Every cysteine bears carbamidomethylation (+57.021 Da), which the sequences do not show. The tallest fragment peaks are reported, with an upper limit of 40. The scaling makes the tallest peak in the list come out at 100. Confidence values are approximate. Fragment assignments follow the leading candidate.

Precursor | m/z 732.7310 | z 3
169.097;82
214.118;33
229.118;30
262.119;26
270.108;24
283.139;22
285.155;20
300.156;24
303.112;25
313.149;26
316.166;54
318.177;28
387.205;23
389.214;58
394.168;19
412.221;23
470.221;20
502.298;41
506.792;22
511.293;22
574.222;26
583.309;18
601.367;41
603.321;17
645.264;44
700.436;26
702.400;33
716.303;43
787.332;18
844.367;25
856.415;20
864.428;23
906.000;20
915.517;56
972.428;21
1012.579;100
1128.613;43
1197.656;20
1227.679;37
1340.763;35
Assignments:
- y5, 603.321
- y10, 1128.613
- y11, 1227.679
- y12, 1340.763
- b2, 169.097
- b3, 316.166
- b4, 387.205
- b9, 856.415
- int PGD, 270.108
- int PGDTVI, 583.309
Putative peptide: PAFAPGDTVIVNVNVVEGNRK
Chance of being right: 90%
Formula: C97H158N28O30
Theoretical neutral mass: 2195.1699 Da
Explained intensity: 27%
Bonds covered: 7 of 20
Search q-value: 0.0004
Taxon: Cupriavidus metallidurans
Precursor neutral mass: 2195.171 Da
Cleavage: one end was not made by the enzyme

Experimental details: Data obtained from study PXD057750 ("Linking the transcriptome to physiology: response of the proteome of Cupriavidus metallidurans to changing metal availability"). The sample originates from Cupriavidus metallidurans CH34. Sample conditions: medium: Tris-buffered mineral salt medium with sodium gluconate. For digestion, trypsin was used. Spectra from Orbitrap Exploris 480, fragmentation method HCD.